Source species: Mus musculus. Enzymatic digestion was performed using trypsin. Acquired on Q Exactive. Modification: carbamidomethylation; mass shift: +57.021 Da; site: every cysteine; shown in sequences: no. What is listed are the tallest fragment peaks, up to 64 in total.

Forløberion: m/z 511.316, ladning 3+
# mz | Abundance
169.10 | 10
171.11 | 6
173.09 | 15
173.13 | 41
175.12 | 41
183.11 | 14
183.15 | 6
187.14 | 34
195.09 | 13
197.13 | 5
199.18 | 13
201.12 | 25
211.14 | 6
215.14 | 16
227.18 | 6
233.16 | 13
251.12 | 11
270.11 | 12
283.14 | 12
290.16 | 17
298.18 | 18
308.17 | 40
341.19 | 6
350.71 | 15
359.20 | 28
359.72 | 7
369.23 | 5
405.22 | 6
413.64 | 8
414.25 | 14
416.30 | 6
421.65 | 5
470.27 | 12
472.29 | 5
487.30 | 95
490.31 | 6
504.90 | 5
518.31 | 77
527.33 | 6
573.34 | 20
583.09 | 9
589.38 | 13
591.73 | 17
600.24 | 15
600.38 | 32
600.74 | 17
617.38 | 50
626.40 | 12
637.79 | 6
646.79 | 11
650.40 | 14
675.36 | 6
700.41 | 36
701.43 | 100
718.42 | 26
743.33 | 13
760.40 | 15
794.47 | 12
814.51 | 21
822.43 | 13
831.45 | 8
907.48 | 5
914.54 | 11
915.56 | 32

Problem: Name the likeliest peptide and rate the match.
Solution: HGLPLVTLTLPSRK
How sure: 99%

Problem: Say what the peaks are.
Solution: {"171.11": "internal GL", "173.13": "internal VT-CO", "183.11": "internal VT-H2O", "183.15": "internal LP-CO", "187.14": "internal TL-CO", "195.09": "b2", "197.13": "internal TL-H2O", "201.12": "internal VT", "211.14": "internal LP", "215.14": "internal TL", "290.16": "b3-H2O", "298.18": "internal LPS", "308.17": "b3", "341.19": "internal PSR", "350.71": "b7-H2O²⁺", "359.72": "b7²⁺", "405.22": "b4", "470.27": "y4-NH3", "487.30": "y4", "490.31": "a5", "518.31": "b5", "589.38": "a6", "600.38": "y5", "617.38": "b6", "700.41": "b7-H2O", "701.43": "y6", "718.42": "b7", "814.51": "y7", "914.54": "b9-H2O", "915.56": "y8"}

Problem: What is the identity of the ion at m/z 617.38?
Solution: You are looking at b6 at m/z 617.38, which corresponds to the first 6 residues (HGLPLV), charge 1+.

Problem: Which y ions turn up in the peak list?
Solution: y4, y5, y6, y7 and y8.

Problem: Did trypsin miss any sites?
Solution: Yes; the enzyme missed 1, after R13.